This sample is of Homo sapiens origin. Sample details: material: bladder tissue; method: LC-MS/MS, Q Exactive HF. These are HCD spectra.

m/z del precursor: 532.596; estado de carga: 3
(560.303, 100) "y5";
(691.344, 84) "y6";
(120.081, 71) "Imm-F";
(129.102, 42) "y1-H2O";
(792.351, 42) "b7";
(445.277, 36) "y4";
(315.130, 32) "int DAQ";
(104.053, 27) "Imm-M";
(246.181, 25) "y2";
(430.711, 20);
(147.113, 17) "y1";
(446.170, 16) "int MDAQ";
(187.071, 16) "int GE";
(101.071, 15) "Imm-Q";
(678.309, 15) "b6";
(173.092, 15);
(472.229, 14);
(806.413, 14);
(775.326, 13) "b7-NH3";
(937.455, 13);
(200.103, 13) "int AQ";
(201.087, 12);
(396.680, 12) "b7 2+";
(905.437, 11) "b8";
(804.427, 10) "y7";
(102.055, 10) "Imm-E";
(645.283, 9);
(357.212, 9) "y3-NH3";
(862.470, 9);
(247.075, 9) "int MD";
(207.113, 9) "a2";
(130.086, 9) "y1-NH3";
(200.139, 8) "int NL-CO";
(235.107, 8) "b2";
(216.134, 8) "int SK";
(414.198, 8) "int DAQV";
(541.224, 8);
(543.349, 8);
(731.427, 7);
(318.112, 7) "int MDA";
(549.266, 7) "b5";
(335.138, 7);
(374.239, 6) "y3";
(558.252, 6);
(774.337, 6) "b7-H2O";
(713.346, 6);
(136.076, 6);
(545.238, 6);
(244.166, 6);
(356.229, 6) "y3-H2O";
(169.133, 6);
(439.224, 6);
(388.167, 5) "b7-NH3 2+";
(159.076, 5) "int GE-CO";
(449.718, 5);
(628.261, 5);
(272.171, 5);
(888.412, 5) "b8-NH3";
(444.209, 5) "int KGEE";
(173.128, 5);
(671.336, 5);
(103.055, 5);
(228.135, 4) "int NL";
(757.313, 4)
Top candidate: FSKGEENLMDAQVK
Estimated probability: 0.99
Close rivals: nothing close
Modified residues: none
Formula: C68H110N18O24S
Backbone bonds with an ion: 10 of 13
Protein's organism: Homo sapiens
Observed mass: 1594.766 Da
Order not shown by the fragments: F1-S2, K3-E5